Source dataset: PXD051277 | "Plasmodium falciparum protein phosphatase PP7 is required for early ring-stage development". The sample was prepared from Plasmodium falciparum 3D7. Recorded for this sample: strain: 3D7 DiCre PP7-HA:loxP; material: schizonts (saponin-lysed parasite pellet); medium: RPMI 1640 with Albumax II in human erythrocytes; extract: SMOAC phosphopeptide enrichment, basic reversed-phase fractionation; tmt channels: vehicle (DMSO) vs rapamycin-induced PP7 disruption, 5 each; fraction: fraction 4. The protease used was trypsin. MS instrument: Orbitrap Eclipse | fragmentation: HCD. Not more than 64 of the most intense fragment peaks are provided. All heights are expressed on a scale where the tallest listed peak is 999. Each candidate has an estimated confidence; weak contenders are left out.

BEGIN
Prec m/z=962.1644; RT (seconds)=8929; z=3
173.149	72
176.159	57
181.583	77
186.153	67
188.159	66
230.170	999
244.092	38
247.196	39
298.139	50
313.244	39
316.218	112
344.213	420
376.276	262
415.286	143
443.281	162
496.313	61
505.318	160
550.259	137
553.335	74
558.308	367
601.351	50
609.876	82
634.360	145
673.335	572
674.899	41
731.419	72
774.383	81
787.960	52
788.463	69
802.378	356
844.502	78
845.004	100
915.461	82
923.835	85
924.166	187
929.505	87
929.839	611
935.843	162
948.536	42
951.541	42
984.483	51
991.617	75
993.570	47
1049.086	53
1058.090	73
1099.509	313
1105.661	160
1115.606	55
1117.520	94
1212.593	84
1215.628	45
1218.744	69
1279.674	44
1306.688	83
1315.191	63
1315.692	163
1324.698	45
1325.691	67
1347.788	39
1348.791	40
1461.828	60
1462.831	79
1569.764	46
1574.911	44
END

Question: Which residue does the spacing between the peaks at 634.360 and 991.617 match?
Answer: A difference of 357.257 is observed; it matches lysine (K) with a TMT 6/10/11-plex tag, residue mass 357.258.

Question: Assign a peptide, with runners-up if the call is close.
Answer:
1. [TMT6plex]-NVDDEIS[Phospho]DILNEINK[TMT6plex]EEK[TMT6plex] | 99%

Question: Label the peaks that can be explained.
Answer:
m/z 230.170: whole tag
m/z 244.092: int. NE
m/z 316.218: a1
m/z 344.213: b1
m/z 376.276: y1
m/z 415.286: a2
m/z 443.281: b2
m/z 496.313: y4^2
m/z 505.318: y2
m/z 553.335: y5^2
m/z 558.308: b3
m/z 601.351: int. NK[TMT6plex]E
m/z 609.876: y6^2
m/z 634.360: y3
m/z 673.335: b4
m/z 731.419: y8^2
m/z 774.383: a5
m/z 787.960: y9^2
m/z 788.463: y9^2 isotope
m/z 802.378: b5
m/z 844.502: y10^2
m/z 845.004: y10^2 isotope
m/z 915.461: b6
m/z 929.505: precursor-98^3
m/z 984.483: b7-98
m/z 991.617: y4
m/z 1099.509: b8-98
m/z 1105.661: y5
m/z 1212.593: b9-98
m/z 1218.744: y6
m/z 1347.788: y7
m/z 1348.791: y7 isotope
m/z 1461.828: y8
m/z 1462.831: y8 isotope
m/z 1574.911: y9

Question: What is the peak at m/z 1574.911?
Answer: m/z 1574.911 = y9; the last 9 residues (LNEINKEEK), charge 1+.

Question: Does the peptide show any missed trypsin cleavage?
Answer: 1: after K15.

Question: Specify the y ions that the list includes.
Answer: y1, y2, y3, y4, y5, y6, y7, y8, y9 and y10.